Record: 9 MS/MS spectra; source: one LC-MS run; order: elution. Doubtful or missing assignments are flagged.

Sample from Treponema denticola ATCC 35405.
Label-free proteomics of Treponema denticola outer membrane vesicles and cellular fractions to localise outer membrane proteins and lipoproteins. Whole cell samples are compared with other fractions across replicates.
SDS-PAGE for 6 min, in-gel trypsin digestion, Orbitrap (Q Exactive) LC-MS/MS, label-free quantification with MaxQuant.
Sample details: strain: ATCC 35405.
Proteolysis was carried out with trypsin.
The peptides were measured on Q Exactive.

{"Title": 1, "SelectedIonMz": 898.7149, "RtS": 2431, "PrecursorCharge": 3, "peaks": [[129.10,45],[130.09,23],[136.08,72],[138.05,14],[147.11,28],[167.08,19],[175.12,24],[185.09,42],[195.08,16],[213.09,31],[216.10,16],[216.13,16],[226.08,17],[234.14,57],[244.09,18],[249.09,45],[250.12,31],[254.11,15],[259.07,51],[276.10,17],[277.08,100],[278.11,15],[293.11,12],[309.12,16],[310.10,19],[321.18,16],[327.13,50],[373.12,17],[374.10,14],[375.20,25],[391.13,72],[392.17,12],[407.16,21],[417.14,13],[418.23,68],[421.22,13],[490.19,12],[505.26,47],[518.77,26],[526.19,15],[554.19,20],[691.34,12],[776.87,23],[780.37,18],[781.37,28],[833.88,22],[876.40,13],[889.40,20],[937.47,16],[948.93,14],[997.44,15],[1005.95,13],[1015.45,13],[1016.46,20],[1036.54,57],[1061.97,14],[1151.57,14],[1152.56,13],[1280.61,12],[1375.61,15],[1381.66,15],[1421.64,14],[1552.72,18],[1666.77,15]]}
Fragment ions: {"147.11": "y1 +K", "234.14": "y2 +S", "321.18": "y3 +S", "418.23": "y4 +P", "505.26": "y5 +S", "781.37": "y7 +FE", "937.47": "y8 +R", "1036.54": "y9 +V", "518.77": "y9++", "1151.57": "y10 +D", "1280.61": "y11 +E", "1381.66": "y12 +T", "691.34": "y12++", "1552.72": "y14 +GN", "776.87": "y14++", "1666.77": "y15 +N", "833.88": "y15++", "948.93": "y17++ +TE", "1005.95": "y18++ +N", "277.08": "b2 +M(ox)E", "391.13": "b3 +N", "554.19": "b4 +Y", "129.10": "y1-H2O", "130.09": "y1-NH3", "216.13": "y2-H2O", "889.40": "y16-H2O++", "997.44": "y18-NH3++", "213.09": "b2-CH4SO", "259.07": "b2-H2O", "327.13": "b3-CH4SO", "373.12": "b3-H2O", "374.10": "b3-NH3", "490.19": "b4-CH4SO", "249.09": "a2", "526.19": "a4", "167.08": "int. SP-H2O", "185.09": "int. SP", "216.10": "int. NT", "226.08": "int. EN-H2O", "244.09": "int. EN", "250.12": "int. NY-CO", "278.11": "int. NY", "293.11": "int. YE", "407.16": "int. ENY", "136.08": "imm. Y"}
Leading candidate: M(ox)ENYENTENGNTEDVRFESPSSK selected as M+1, 99%

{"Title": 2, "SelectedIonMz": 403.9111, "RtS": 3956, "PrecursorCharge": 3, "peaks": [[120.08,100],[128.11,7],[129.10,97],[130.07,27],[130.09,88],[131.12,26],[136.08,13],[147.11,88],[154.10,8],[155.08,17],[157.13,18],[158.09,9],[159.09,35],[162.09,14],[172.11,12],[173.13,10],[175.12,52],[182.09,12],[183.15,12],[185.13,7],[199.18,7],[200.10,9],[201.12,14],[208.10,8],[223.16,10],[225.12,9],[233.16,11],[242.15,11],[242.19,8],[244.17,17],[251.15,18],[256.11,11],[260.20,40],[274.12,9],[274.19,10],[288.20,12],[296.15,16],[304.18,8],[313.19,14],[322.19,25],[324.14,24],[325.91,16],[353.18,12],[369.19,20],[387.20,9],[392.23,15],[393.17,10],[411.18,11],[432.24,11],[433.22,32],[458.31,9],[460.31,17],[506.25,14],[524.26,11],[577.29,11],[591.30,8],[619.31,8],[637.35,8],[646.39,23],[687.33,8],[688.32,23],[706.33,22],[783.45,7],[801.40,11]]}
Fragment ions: {"147.11": "y1 +K", "260.20": "y2 +L", "460.31": "y4 +SI", "646.39": "y5 +W", "783.45": "y6 +H", "392.23": "y6++", "242.15": "b2 +IQ", "313.19": "b3 +A", "129.10": "y1-H2O", "130.09": "y1-NH3", "242.19": "y2-H2O", "225.12": "b2-NH3", "322.19": "int. ALH", "393.17": "int. HWS-H2O", "411.18": "int. HWS", "524.26": "int. LHWS", "159.09": "imm. W"}
Leading candidate: IQALHWSILK selected as M+1, 99%

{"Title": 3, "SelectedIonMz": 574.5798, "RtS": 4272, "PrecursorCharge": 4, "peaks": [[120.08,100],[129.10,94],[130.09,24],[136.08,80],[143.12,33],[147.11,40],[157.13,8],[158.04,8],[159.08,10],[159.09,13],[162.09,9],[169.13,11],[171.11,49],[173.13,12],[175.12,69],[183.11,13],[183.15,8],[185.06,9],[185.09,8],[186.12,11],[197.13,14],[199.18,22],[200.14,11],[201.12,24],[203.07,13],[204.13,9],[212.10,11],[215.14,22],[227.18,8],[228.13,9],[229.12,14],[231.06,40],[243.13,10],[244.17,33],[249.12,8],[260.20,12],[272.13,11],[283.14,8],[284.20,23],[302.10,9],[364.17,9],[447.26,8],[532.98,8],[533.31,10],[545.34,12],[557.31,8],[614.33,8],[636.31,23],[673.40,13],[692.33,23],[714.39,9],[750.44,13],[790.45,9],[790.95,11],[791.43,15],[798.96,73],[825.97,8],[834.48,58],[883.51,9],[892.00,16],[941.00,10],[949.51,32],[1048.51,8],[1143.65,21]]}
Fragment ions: {"175.12": "y1 +R", "545.34": "y4 +EIK", "673.40": "y5 +Q", "1143.65": "y9", "750.44": "y12++ +SIR", "798.96": "y13++ +P", "532.98": "y13+++", "834.48": "y14++ +A", "892.00": "y15++ +D", "949.51": "y16++ +N(deam)", "171.11": "b2 +IG", "284.20": "b3 +L", "200.14": "y3-NH3++", "790.45": "y13-NH3++", "825.97": "y14-NH3++", "941.00": "y16-NH3++", "143.12": "a2", "173.13": "int. SI-CO", "183.11": "int. SI-H2O", "185.09": "int. PS", "199.18": "int. LI-CO", "201.12": "int. SI", "203.07": "int. N(deam)D-CO", "215.14": "int. EI-CO", "227.18": "int. LI", "229.12": "int. IN(deam)", "231.06": "int. N(deam)D", "243.13": "int. EI", "302.10": "int. N(deam)DA", "714.39": "int. PSIRPY", "136.08": "imm. Y", "533.31": "y13+++ iso1", "790.95": "y13-NH3++ iso1"}
Leading candidate: IGLIN(deam)DAPSIRPYPLQEIKR selected as M+1, 85%

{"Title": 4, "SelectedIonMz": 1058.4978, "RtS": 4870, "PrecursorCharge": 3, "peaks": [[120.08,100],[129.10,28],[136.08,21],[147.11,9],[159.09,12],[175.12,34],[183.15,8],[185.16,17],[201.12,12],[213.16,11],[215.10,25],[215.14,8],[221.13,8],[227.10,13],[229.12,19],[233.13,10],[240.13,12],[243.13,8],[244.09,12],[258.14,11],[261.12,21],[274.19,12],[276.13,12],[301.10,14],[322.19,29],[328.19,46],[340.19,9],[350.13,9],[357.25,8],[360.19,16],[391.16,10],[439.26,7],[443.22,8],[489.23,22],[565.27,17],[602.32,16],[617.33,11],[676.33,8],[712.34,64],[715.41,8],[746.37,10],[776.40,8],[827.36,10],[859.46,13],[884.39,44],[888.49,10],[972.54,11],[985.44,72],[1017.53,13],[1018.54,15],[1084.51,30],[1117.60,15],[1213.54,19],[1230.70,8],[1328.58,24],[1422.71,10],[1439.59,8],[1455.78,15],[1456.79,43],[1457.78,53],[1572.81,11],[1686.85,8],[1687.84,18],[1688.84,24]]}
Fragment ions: {"175.12": "y1 +R", "322.19": "y2 +F", "565.27": "y5 +GGE", "712.34": "y6 +F", "827.36": "y7 +D", "884.39": "y8 +G", "985.44": "y9 +T", "1084.51": "y10 +V", "1213.54": "y11 +E", "1328.58": "y12 +D", "258.14": "b2 +KE", "617.33": "b5 +PYV", "746.37": "b6 +E", "859.46": "b7 +I", "972.54": "b8 +L", "1422.71": "b12", "1439.59": "y13-NH3", "240.13": "b2-H2O", "602.32": "b10-NH3++", "201.12": "int. VT", "215.14": "int. LT", "227.10": "int. EP", "229.12": "int. VE", "233.13": "int. PY-CO", "243.13": "int. EI", "244.09": "int. QD", "261.12": "int. PY", "276.13": "int. FQ", "350.13": "int. FSD", "360.19": "int. PYV", "391.16": "int. FQD", "489.23": "int. EPYV", "715.41": "int. PYVEIL", "120.08": "imm. F", "136.08": "imm. Y"}
Leading candidate: KEPYVEILTFSDFFQDEVTGDFGGEFR selected as M+1, 98%

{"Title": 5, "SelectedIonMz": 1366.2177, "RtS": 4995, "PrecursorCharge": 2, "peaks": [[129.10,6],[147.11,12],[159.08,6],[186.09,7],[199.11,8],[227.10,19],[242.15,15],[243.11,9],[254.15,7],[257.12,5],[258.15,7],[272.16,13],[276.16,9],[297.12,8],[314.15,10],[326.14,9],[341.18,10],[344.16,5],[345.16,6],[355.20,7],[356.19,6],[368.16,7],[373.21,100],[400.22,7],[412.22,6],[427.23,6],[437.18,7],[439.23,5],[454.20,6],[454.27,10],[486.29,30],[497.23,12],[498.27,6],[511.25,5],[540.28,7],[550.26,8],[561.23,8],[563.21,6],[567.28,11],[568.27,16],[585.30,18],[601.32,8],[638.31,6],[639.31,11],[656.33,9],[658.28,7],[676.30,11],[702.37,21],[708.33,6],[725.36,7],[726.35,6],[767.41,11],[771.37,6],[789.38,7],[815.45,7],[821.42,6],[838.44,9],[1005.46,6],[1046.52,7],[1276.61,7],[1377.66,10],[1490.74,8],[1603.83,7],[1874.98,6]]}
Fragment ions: {"147.11": "y1 +K", "276.16": "y2 +E", "373.21": "y3 +P", "486.29": "y4 +I", "601.32": "y5 +D", "702.37": "y6 +T", "815.45": "y7 +I", "1046.52": "y9 +C(cam)A", "1276.61": "y11 +TE", "1377.66": "y12 +T", "1490.74": "y13 +L", "1603.83": "y14 +L", "1874.98": "y17 +ASL", "159.08": "b2 +SA", "272.16": "b3 +L", "400.22": "b4 +Q", "585.30": "b6 +NA", "129.10": "y1-H2O", "258.15": "y2-H2O", "355.20": "y3-H2O", "254.15": "b3-H2O", "497.23": "b5-NH3", "568.27": "b6-NH3", "639.31": "b7-NH3", "725.36": "b8-H2O", "726.35": "b8-NH3", "838.44": "b9-H2O", "186.09": "int. NA", "199.11": "int. PE-CO", "227.10": "int. PE", "242.15": "int. LQ", "243.11": "int. QN", "257.12": "int. NAA", "314.15": "int. QNA", "344.16": "int. NAAS", "345.16": "int. C(cam)AI", "356.19": "int. LQN", "427.23": "int. ALQN"}
Leading candidate: SALQNAASIASLLLTTEC(cam)AITDIPEK selected as M+1, 99%

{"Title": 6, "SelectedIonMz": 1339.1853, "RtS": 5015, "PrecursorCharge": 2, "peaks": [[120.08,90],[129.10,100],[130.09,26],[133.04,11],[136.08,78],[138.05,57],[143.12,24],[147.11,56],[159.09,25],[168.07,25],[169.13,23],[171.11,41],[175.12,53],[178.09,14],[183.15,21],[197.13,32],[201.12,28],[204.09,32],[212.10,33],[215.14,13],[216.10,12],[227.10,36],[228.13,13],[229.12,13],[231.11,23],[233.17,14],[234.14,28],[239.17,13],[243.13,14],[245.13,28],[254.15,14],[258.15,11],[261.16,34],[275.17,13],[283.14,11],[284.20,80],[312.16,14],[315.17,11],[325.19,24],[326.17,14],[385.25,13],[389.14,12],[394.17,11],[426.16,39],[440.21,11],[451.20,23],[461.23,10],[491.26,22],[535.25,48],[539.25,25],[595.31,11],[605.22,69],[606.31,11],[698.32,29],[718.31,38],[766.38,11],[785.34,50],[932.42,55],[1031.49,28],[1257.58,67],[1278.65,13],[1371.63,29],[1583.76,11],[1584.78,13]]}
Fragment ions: {"147.11": "y1 +K", "535.25": "y4 +C(cam)LD", "698.32": "y5 +Y", "785.34": "y6 +S", "932.42": "y7 +F", "1031.49": "y8 +V", "1257.58": "y10 +PE", "1371.63": "y11 +N", "1583.76": "y13 +LV", "171.11": "b2 +GI", "284.20": "b3 +L", "129.10": "y1-H2O", "130.09": "y1-NH3", "143.12": "a2", "326.17": "int. PEV", "426.16": "int. FYD", "440.21": "int. VNPE", "120.08": "imm. F", "133.04": "imm. C(cam)", "136.08": "imm. Y", "1584.78": "y13 iso1"}
Leading candidate: GILFYDITGILVNPEVFSYC(cam)LDK selected as M+1, 99%

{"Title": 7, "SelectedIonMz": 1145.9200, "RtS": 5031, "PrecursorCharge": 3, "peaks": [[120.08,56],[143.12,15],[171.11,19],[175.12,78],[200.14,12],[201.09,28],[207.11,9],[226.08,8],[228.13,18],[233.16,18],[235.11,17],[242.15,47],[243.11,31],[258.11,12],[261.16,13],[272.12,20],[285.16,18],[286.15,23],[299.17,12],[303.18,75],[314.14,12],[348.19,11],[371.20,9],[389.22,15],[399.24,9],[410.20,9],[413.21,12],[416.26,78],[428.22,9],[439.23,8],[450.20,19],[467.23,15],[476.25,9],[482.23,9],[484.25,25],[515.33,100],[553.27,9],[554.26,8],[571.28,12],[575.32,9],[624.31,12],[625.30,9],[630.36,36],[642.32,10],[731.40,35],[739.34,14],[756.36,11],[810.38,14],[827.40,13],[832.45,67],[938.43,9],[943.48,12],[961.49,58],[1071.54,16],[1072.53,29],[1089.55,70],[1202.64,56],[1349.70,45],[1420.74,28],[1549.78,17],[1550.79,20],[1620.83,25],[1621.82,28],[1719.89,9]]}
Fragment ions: {"175.12": "y1 +R", "303.18": "y2 +Q", "416.26": "y3 +I", "515.33": "y4 +V", "630.36": "y5 +D", "731.40": "y6 +T", "832.45": "y7 +T", "961.49": "y8 +E", "1089.55": "y9 +Q", "1202.64": "y10 +L", "1349.70": "y11 +F", "1420.74": "y12 +A", "1549.78": "y13 +E", "1620.83": "y14 +A", "1719.89": "y15 +V", "171.11": "b2 +GL", "285.16": "b3 +N", "413.21": "b4 +Q", "484.25": "b5 +A", "571.28": "b6 +S", "642.32": "b7 +A", "756.36": "b8 +N", "827.40": "b9 +A", "286.15": "y2-NH3", "399.24": "y3-NH3", "943.48": "y8-H2O", "1071.54": "y9-H2O", "1072.53": "y9-NH3", "467.23": "b5-NH3", "553.27": "b6-H2O", "554.26": "b6-NH3", "624.31": "b7-H2O", "625.30": "b7-NH3", "739.34": "b8-NH3", "810.38": "b9-NH3", "938.43": "b10-NH3", "143.12": "a2", "200.14": "int. LN-CO", "201.09": "int. AE", "207.11": "int. SF-CO", "228.13": "int. LN", "233.16": "int. FI-CO", "235.11": "int. SF", "242.15": "int. IQ", "243.11": "int. NQ", "258.11": "int. QE", "261.16": "int. FI", "272.12": "int. AEA", "299.17": "int. QVA", "314.14": "int. NQA", "348.19": "int. ISF", "389.22": "int. FIQ", "428.22": "int. QVAE", "476.25": "int. SFIQ", "120.08": "imm. F", "1550.79": "y13 iso1", "1621.82": "y14 iso1"}
Leading candidate: GLNQASANAQNGISFIQVAEAFLQETTDVIQR selected as M+2, 98%

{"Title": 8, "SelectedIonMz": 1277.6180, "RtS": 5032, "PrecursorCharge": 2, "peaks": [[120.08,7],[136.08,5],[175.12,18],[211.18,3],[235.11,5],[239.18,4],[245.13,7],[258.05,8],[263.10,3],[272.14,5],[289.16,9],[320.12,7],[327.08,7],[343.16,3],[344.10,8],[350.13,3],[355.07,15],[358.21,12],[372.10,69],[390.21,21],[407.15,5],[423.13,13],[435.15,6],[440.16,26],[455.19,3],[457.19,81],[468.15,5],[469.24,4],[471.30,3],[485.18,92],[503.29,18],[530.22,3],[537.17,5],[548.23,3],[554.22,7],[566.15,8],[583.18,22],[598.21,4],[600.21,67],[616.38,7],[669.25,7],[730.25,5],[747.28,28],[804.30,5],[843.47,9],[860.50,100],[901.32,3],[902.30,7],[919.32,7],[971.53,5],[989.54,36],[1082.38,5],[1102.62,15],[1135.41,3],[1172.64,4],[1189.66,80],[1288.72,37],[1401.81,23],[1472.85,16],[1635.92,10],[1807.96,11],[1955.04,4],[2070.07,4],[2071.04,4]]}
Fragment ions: {"175.12": "y1 +R", "289.16": "y2 +N", "390.21": "y3 +T", "503.29": "y4 +L", "616.38": "y5 +L", "860.50": "y7 +PF", "989.54": "y8 +E", "1102.62": "y9 +L", "1189.66": "y10 +S", "1288.72": "y11 +V", "1401.81": "y12 +L", "1472.85": "y13 +A", "1635.92": "y14 +Y", "1807.96": "y16 +GD", "2070.07": "y18 +DF", "258.05": "b2 +C(cam)N(-nh3)", "372.10": "b3 +N", "485.18": "b4 +I", "600.21": "b5 +D", "747.28": "b6 +F", "804.30": "b7 +G", "919.32": "b8 +D", "1082.38": "b9 +Y", "272.14": "y2-NH3", "843.47": "y7-NH3", "971.53": "y8-H2O", "355.07": "b3-NH3", "468.15": "b4-NH3", "583.18": "b5-NH3", "730.25": "b6-NH3", "901.32": "b8-H2O", "902.30": "b8-NH3", "1135.41": "b10-H2O", "344.10": "a3", "457.19": "a4", "235.11": "int. YA", "245.13": "int. PF", "263.10": "int. DF", "320.12": "int. DFG", "343.16": "int. NID", "350.13": "int. DYA", "358.21": "int. PFL", "407.15": "int. GDYA", "435.15": "int. DFGD", "471.30": "int. PFLL", "120.08": "imm. F", "136.08": "imm. Y"}
Leading candidate: C(cam)N(-nh3)NIDFGDYALVSLEPFLLTNR, 55%; C(cam)NN(-nh3)IDFGDYALVSLEPFLLTNR, 20%

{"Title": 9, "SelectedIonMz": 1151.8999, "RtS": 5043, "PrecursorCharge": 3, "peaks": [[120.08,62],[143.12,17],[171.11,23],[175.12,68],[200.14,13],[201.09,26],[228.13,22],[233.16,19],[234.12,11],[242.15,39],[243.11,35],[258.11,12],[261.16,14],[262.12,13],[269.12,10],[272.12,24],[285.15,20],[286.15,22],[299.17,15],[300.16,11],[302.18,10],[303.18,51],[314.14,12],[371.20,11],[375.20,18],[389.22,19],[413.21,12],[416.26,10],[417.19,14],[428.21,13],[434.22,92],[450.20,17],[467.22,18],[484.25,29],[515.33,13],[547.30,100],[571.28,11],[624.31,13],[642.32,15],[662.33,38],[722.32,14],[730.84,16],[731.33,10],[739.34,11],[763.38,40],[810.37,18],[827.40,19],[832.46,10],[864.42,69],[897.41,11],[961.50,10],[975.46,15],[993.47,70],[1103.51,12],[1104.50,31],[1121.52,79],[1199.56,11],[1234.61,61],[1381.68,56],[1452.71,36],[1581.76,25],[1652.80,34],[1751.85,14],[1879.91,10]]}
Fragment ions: {"175.12": "y1 +R", "303.18": "y2 +Q", "434.22": "y3 +M", "547.30": "y4 +I", "662.33": "y5 +D", "763.38": "y6 +T", "864.42": "y7 +T", "993.47": "y8 +E", "1121.52": "y9 +Q", "1234.61": "y10 +L", "1381.68": "y11 +F", "1452.71": "y12 +A", "1581.76": "y13 +E", "1652.80": "y14 +A", "1751.85": "y15 +V", "1879.91": "y16 +Q", "171.11": "b2 +GL", "285.15": "b3 +N", "413.21": "b4 +Q", "484.25": "b5 +A", "571.28": "b6 +S", "642.32": "b7 +A", "827.40": "b9 +NA", "1199.56": "b13", "286.15": "y2-NH3", "417.19": "y3-NH3", "975.46": "y8-H2O", "1103.51": "y9-H2O", "1104.50": "y9-NH3", "467.22": "b5-NH3", "624.31": "b7-H2O", "739.34": "b8-NH3", "810.37": "b9-NH3", "897.41": "b10-NH3", "143.12": "a2", "200.14": "int. LN-CO", "201.09": "int. AE", "228.13": "int. LN", "233.16": "int. FI-CO", "234.12": "int. NF-CO", "242.15": "int. IQ", "243.11": "int. NQ", "258.11": "int. QE", "261.16": "int. FI", "262.12": "int. NF", "272.12": "int. AEA", "299.17": "int. QVA", "300.16": "int. VAE", "314.14": "int. NQA", "375.20": "int. INF", "389.22": "int. FIQ", "428.21": "int. QVAE", "120.08": "imm. F"}
Leading candidate: GLNQASANASN(deam)GINFIQVAEAFLQETTDIMQR selected as M+1, 85%